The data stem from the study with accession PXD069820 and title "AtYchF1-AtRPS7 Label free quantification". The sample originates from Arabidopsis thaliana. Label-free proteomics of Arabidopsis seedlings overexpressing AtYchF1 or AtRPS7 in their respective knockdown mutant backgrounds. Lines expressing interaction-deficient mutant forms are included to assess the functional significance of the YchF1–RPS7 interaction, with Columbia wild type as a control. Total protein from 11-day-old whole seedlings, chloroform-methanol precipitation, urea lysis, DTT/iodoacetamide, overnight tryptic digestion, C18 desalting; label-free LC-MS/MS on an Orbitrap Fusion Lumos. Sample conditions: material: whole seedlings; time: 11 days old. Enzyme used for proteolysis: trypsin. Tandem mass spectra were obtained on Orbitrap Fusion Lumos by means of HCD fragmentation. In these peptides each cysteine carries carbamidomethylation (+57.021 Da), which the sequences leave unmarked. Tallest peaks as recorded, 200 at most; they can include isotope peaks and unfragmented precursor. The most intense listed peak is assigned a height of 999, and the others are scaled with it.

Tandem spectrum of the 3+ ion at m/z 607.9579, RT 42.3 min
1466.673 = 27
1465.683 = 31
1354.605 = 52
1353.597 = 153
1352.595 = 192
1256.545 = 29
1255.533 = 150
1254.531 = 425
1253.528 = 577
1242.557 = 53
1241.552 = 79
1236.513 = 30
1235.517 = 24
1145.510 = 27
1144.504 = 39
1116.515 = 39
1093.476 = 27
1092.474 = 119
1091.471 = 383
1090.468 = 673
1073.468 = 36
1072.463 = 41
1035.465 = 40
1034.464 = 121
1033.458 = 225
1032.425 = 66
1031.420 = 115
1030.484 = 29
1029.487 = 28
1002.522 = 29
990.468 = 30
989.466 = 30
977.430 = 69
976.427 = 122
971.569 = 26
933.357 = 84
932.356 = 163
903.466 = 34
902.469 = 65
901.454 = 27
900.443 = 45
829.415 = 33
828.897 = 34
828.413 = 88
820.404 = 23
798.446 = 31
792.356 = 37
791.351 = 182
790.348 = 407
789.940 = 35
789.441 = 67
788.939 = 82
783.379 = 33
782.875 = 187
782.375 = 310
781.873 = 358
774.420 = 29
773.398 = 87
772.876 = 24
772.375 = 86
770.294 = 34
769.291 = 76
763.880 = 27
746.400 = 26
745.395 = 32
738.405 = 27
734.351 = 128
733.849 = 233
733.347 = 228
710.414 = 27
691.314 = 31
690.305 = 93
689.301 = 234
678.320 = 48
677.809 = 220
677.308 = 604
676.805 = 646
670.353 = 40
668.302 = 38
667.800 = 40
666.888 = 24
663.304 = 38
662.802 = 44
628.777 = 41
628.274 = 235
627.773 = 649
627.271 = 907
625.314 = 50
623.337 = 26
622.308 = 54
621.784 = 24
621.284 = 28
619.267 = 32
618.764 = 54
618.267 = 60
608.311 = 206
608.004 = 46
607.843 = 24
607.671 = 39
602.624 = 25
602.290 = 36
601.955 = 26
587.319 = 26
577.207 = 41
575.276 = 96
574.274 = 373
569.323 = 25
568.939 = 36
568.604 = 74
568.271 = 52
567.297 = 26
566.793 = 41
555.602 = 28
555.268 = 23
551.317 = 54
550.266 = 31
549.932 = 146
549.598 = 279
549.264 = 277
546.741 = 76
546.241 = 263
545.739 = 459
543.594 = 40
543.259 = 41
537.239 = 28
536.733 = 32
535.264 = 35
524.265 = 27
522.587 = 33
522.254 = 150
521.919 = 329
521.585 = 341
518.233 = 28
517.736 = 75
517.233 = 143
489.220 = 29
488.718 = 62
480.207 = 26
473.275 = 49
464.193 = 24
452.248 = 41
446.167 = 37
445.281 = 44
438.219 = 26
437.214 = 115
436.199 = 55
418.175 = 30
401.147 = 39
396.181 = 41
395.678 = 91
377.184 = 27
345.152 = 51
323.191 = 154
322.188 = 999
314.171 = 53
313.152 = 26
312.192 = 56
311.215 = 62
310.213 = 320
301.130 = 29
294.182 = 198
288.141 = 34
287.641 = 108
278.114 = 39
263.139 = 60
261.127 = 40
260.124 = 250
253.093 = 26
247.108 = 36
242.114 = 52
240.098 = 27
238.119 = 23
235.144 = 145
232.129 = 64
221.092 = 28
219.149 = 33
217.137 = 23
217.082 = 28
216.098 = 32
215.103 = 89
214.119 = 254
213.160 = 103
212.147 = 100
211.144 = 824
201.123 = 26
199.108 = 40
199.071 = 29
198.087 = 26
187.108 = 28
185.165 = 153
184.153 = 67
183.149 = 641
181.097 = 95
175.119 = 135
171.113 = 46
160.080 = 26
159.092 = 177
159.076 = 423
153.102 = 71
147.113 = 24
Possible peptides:
* TGTPLVYGGWTDHDFR [99%]
Theoretical neutral mass: 1820.8482 Da
Mass error: +2.0 ppm
Matched intensity: 79%
Backbone bonds with an ion: 14 of 15
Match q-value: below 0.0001
Precursor neutral mass: 1820.852 Da
Fragment ions: b2 (159.076); immonium W (159.092); b2 M+1 (160.080); int. TP-28 (171.113); y1 (175.119); int. TP-18 (181.097); int. PL-28 (183.149); int. PL-28 M+1 (184.153); int. LV-28 (185.165); int. TD-18 (199.071); int. TP (199.108); int. PL (211.144); int. PL M+1 (212.147); int. LV (213.160); int. TD (217.082); int. YG (221.092); a3 (232.129); int. VY-28 (235.144); b3-18 (242.114); int. DH (253.093); b3 (260.124); b3 M+1 (261.127); int. VY (263.139); int. YGG (278.114); y4^2 (287.641); y4^2 M+1 (288.141); int. TPL-18 (294.182); int. GGW (301.130); int. PLV (310.213); int. PLV M+1 (311.215); int. TPL (312.192); y2 (322.188); y2 M+1 (323.191); y5^2 (345.152); int. VYGG (377.184); y6^2 (395.678); y6^2 M+1 (396.181); y3 (437.214); y3 M+1 (438.219); b5-18 (452.248); int. YGGW (464.193); int. PLVY (473.275); y7-17^2 (480.207); y7^2 (488.718); y7^2 M+1 (489.220); y8^2 (517.233); y8^2 M+1 (517.736); y8^2 M+2 (518.233); y13^3 (521.585); y13^3 M+1 (521.919); y13^3 M+2 (522.254); y13^3 M+3 (522.587); y9-18^2 (536.733); y9-18^2 M+1 (537.239); y9^2 (545.739); y9^2 M+1 (546.241); y9^2 M+2 (546.741); b6-18 (551.317); y14^3 (555.268); y14^3 M+1 (555.602); y4 (574.274); y4 M+1 (575.276); int. PLVYGG (587.319); precursor-18^3 (601.955); precursor-18^3 M+1 (602.290); precursor-18^3 M+2 (602.624); y10-18^2 (618.267); y10-18^2 M+1 (618.764); y10-18^2 M+2 (619.267); y10^2 (627.271); y10^2 M+1 (627.773); y10^2 M+2 (628.274); y10^2 M+3 (628.777); y11-18^2 (667.800); y11-18^2 M+1 (668.302); y11^2 (676.805); y11^2 M+1 (677.308); y11^2 M+2 (677.809); y5 (689.301); y5 M+1 (690.305); y5 M+2 (691.314); y12^2 (733.347); y12^2 M+1 (733.849); y12^2 M+2 (734.351); y13^2 (781.873); y13^2 M+1 (782.375); y13^2 M+2 (782.875); y13^2 M+3 (783.379); y6 (790.348); y6 M+1 (791.351); y6 M+2 (792.356); y7 (976.427); y7 M+1 (977.430); y8 (1033.458); y8 M+1 (1034.464); y8 M+2 (1035.465); y9-18 (1072.463); y9-18 M+1 (1073.468); y9 (1090.468); y9 M+1 (1091.471); y9 M+2 (1092.474); y9 M+3 (1093.476); y10-18 (1235.517); y10-17 (1236.513); y10 (1253.528); y10 M+1 (1254.531); y10 M+2 (1255.533); y10 M+3 (1256.545); y11 (1352.595); y11 M+1 (1353.597); y11 M+2 (1354.605); y12 (1465.683)